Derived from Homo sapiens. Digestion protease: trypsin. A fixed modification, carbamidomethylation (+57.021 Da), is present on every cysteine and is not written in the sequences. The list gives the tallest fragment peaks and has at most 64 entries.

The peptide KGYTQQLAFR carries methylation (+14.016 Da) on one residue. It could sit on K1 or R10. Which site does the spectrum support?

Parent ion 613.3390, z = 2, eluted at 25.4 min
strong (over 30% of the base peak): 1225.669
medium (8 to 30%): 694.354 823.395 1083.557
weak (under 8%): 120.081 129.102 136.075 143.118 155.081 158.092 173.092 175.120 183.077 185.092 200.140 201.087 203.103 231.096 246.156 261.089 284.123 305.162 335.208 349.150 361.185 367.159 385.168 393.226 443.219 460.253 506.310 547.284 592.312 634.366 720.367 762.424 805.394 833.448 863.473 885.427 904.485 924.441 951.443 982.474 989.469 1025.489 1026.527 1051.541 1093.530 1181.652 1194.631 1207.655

Evidence: y1 at 175.120, y7 at 863.473 and y9 at 1083.557. Fits K1. Does not fit R10. Position of the modification: K1. Written out: K(+14.02)GYTQQLAFR.

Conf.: good, 90%
Interpreted peaks: 175.120 [y1] | 393.226 [y3] | 506.310 [y4] | 634.366 [y5] | 762.424 [y6] | 863.473 [y7] | 1026.527 [y8] | 1083.557 [y9] | 200.140 [b2] | 592.312 [b5] | 720.367 [b6] | 833.448 [b7] | 904.485 [b8] | 1051.541 [b9] | 158.092 [y1-NH3] | 305.162 [y2-NH3] | 335.208 [a3] | 1225.669 [precursor] | 460.253 [int QLAF] | 120.081 [Imm-F] | 136.075 [Imm-Y]